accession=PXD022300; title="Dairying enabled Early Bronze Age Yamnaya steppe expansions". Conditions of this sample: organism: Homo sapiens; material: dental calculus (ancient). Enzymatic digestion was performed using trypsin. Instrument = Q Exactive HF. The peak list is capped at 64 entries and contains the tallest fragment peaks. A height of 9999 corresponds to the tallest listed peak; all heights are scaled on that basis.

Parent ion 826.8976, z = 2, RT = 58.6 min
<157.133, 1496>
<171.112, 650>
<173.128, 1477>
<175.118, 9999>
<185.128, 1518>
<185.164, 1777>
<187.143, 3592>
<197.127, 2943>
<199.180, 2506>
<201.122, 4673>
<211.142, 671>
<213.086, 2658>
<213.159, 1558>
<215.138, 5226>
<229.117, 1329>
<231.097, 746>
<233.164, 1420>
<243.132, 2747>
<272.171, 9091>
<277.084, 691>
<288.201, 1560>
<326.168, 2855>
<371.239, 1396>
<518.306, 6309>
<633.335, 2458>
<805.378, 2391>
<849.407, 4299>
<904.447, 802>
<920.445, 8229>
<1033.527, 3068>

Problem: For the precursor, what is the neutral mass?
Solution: 1651.781 Da, which is the difference m/z − 1.00728 multiplied by 2.

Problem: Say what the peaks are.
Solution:
* 175.118 = y_1
* 272.171 = y_2
* 371.239 = y_3
* 518.306 = y_4
* 633.335 = y_5
* 849.407 = y_7
* 920.445 = y_8
* 1033.527 = y_9
* 231.097 = b_2
* 213.086 = b_2-18
* 326.168 = b_3-18
* 157.133 = internal IA-28
* 185.128 = internal IA
* 187.143 = internal TL-28
* 197.127 = internal VP
* 215.138 = internal TL
* 243.132 = internal LE
* 277.084 = internal EM[Oxidation]

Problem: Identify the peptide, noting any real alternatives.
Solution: ETLEM[Oxidation]IASEN[Deamidated]FVPR
Conf.: 99%

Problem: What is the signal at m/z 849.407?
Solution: m/z 849.407 is identified as y_7, representing the last 7 residues (SENFVPR), charge 1+.

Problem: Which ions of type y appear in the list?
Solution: y1, y2, y3, y4, y5, y7, y8 and y9.